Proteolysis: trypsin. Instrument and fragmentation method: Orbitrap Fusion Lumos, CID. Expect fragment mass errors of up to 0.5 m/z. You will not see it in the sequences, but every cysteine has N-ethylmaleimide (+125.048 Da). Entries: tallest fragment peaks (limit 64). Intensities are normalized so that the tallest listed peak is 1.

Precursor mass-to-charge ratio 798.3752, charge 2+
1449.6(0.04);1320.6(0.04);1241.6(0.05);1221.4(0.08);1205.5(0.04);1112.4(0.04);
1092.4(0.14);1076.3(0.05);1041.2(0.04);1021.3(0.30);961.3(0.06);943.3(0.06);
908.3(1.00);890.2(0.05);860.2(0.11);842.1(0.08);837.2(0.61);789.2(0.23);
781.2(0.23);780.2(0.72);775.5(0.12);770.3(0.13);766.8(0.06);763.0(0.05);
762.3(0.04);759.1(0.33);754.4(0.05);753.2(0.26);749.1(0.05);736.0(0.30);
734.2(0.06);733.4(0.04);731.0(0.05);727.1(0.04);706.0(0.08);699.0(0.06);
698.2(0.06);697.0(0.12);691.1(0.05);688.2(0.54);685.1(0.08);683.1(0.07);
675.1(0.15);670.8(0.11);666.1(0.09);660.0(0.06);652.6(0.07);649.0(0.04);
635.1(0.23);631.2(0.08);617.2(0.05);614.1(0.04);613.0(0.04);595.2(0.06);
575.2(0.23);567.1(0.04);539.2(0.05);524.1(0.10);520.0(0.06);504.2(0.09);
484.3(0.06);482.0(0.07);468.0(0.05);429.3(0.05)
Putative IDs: {"VFQEAIATTDEDEK": "confident, 99%"}
Modifications: none
Formula: C68H106N16O28
Theoretical neutral mass: 1594.7362 Da
Observed mass: 1594.736 Da
Residues the ladder does not order: V1-F2, D12-E13
Peak identities:
1449.6(0.04) [b13];1320.6(0.04) [n/a];1241.6(0.05) [n/a];1221.4(0.08) [y11];1205.5(0.04) [b11];1112.4(0.04) [n/a];
1092.4(0.14) [y10];1076.3(0.05) [b10];1041.2(0.04) [n/a];1021.3(0.30) [y9];961.3(0.06) [b9];943.3(0.06) [b9-H2O];
908.3(1.00) [y8];890.2(0.05) [y8-H2O];860.2(0.11) [b8];842.1(0.08) [n/a];837.2(0.61) [y7];789.2(0.23) [parent-H2O²⁺];
781.2(0.23) [n/a];780.2(0.72) [n/a];775.5(0.12) [n/a];770.3(0.13) [n/a];766.8(0.06) [n/a];763.0(0.05) [n/a];
762.3(0.04) [n/a];759.1(0.33) [b7];754.4(0.05) [n/a];753.2(0.26) [n/a];749.1(0.05) [n/a];736.0(0.30) [y6];
734.2(0.06) [n/a];733.4(0.04) [n/a];731.0(0.05) [n/a];727.1(0.04) [n/a];706.0(0.08) [n/a];699.0(0.06) [n/a];
698.2(0.06) [n/a];697.0(0.12) [n/a];691.1(0.05) [n/a];688.2(0.54) [b6];685.1(0.08) [n/a];683.1(0.07) [n/a];
675.1(0.15) [y12²⁺];670.8(0.11) [n/a];666.1(0.09) [y12-H2O²⁺];660.0(0.06) [n/a];652.6(0.07) [n/a];649.0(0.04) [n/a];
635.1(0.23) [y5];631.2(0.08) [n/a];617.2(0.05) [y5-H2O];614.1(0.04) [n/a];613.0(0.04) [n/a];595.2(0.06) [n/a];
575.2(0.23) [b5];567.1(0.04) [n/a];539.2(0.05) [n/a];524.1(0.10) [n/a];520.0(0.06) [y4];504.2(0.09) [b4];
484.3(0.06) [n/a];482.0(0.07) [n/a];468.0(0.05) [n/a];429.3(0.05) [n/a]